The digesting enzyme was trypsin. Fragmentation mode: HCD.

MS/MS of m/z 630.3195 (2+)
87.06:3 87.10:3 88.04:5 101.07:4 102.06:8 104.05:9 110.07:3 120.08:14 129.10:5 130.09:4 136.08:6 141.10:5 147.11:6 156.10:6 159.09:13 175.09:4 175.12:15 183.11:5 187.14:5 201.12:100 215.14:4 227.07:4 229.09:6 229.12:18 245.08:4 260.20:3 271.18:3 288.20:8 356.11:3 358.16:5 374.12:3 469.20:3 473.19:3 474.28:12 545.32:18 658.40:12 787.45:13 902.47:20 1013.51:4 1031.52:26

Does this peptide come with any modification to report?
Negative.

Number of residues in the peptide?
10 residues in total.

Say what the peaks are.
175.12 = y(1) | 288.20 = y(2) | 474.28 = y(3) | 545.32 = y(4) | 658.40 = y(5) | 787.45 = y(6) | 902.47 = y(7) | 1031.52 = y(8) | 229.12 = b(2) | 358.16 = b(3) | 473.19 = b(4) | 271.18 = y(2)-NH3 | 1013.51 = y(8)-H2O | 88.04 = a(1) | 201.12 = a(2) | 227.07 = internal ED-H2O | 245.08 = internal ED | 356.11 = internal EDE-H2O | 374.12 = internal EDE | 102.06 = imm E | 159.09 = imm W

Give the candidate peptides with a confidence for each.
1. DIEDELAWIR | near certain

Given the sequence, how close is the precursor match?
The mass error is +4.0 ppm, as the calculated m/z is 630.3170.

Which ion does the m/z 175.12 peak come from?
m/z 175.12 = y(1); the last residue (R), charge 1+.